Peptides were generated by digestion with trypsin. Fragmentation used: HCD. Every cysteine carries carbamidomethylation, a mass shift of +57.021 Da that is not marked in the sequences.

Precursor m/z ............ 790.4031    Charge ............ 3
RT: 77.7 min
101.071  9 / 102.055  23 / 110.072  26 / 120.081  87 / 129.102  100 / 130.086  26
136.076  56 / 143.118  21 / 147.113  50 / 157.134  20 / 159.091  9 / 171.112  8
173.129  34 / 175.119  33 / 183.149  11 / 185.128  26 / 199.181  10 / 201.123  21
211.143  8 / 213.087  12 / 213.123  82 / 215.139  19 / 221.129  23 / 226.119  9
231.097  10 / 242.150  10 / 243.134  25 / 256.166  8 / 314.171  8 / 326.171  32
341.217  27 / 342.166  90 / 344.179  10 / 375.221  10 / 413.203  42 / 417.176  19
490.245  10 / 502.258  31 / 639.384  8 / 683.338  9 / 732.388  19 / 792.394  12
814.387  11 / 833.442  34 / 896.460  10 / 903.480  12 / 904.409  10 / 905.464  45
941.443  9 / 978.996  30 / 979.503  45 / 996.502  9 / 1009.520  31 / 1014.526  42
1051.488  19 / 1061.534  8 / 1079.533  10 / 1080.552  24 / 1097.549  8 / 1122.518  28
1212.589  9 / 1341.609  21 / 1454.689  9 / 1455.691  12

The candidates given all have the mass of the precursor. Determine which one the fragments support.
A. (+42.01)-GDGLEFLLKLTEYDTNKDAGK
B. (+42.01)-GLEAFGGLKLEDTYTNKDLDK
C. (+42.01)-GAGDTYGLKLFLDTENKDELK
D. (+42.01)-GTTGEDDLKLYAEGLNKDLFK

Which one? B, (+42.01)-GLEAFGGLKLEDTYTNKDLDK. Count the b and y ions that match: 1 for A, 16 for B, 1 for C and 1 for D.

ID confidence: confident
Fragment matches: [(102.055, "immonium E"), (120.081, "immonium F"), (129.102, "y1-H2O"), (130.086, "y1-NH3"), (136.076, "immonium Y"), (143.118, "int GL-CO"), (147.113, "y1"), (171.112, "int GL"), (185.128, "a2"), (213.123, "b2"), (215.139, "int LE-CO"), (243.134, "int LE"), (314.171, "a3"), (342.166, "b3"), (375.221, "y3"), (413.203, "b4"), (490.245, "y4"), (732.388, "y6"), (833.442, "y7"), (896.460, "y16-H2O++"), (905.464, "y16++"), (978.996, "y17++"), (979.503, "y17++ 13C"), (996.502, "y8"), (1014.526, "y18++"), (1079.533, "y9-H2O"), (1097.549, "y9"), (1212.589, "y10"), (1341.609, "y11"), (1454.689, "y12"), (1455.691, "y12 13C")]